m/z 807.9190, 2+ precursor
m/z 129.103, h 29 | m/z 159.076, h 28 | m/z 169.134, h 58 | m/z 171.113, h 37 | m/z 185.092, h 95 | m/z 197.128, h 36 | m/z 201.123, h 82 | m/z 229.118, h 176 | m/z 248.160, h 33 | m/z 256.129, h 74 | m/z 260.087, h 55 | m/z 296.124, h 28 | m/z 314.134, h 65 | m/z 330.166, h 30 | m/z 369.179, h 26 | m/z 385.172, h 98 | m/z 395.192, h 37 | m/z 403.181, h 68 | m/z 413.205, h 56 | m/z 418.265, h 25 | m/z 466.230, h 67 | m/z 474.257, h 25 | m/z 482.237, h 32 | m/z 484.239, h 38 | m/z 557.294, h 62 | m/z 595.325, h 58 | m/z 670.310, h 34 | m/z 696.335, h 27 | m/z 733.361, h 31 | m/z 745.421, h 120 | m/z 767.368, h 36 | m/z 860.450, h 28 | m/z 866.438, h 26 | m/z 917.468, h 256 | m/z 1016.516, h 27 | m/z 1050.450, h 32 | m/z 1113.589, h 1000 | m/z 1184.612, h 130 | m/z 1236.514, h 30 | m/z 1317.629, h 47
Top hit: VETTAPVGDGAAQAVTK (confidence 0.99)
PTMs: none | Elemental formula: C68H115N19O26 | Theoretical neutral mass: 1613.8261 Da | Matched intensity: 67% | Observed mass: 1613.823 Da
Peak identities:
129.10 → y(1)-H2O
169.13 → int PV-CO
171.11 → int AV
197.13 → int PV
201.12 → a(2)
229.12 → b(2)
248.16 → y(2)
330.17 → b(3)
369.18 → int PVGD
403.18 → int ETTA
413.21 → b(4)-H2O
418.27 → y(4)
484.24 → b(5)-H2O
557.29 → y(12)^2
745.42 → y(8)
860.45 → y(9)
917.47 → y(10)
1113.59 → y(12)

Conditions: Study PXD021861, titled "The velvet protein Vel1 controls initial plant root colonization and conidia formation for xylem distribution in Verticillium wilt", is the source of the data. The biological material was derived from Verticillium dahliae JR2. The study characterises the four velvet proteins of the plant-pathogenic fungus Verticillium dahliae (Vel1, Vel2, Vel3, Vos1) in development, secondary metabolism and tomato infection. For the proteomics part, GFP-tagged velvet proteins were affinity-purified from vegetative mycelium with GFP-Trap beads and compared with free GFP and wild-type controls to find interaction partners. Experimental condition: strain: JR2; material: mycelium; medium: potato dextrose medium; time: 72 h growth; extract: GFP-Trap affinity pull-down. Cleaved with trypsin. These spectra were measured on Q Exactive HF. The peak lists were processed by MaxQuant, which moves fragments of known charge to their 1+ m/z.